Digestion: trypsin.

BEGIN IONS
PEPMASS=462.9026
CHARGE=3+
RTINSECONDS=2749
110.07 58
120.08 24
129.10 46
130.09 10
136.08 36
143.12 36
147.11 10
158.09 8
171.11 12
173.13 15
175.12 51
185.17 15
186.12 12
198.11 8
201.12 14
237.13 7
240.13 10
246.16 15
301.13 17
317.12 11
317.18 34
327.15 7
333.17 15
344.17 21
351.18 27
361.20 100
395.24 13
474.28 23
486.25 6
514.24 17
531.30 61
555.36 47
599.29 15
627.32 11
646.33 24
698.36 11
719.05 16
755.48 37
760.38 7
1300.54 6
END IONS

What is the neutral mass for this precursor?
The expression (m/z − 1.00728) × 3 evaluates to 1385.686 Da.

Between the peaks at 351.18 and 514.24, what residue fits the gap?
They sit 163.06 apart, and that matches tyrosine (Y) (residue mass 163.06).

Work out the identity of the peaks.
110.07 is immonium H, 136.08 is immonium Y, 143.12 is internal-GL-CO, 158.09 is y1-NH3, 171.11 is internal-GL, 175.12 is y1, 186.12 is a2, 237.13 is internal-VH, 301.13 is internal-HY, 333.17 is b3-H2O, 344.17 is y2-NH3, 351.18 is b3, 361.20 is y2, 474.28 is y3, 486.25 is a4, 514.24 is b4, 531.30 is y4, 627.32 is b5, 646.33 is y5, 760.38 is y6

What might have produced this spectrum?
NVHYLNDGLWR
Chance of being right: 0.99

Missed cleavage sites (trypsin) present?
None.

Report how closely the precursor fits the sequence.
The m/z calculates to 462.9020, so the error is +1.4 ppm.

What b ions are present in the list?
b3, b4 and b5.

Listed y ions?
y1, y2, y3, y4, y5 and y6.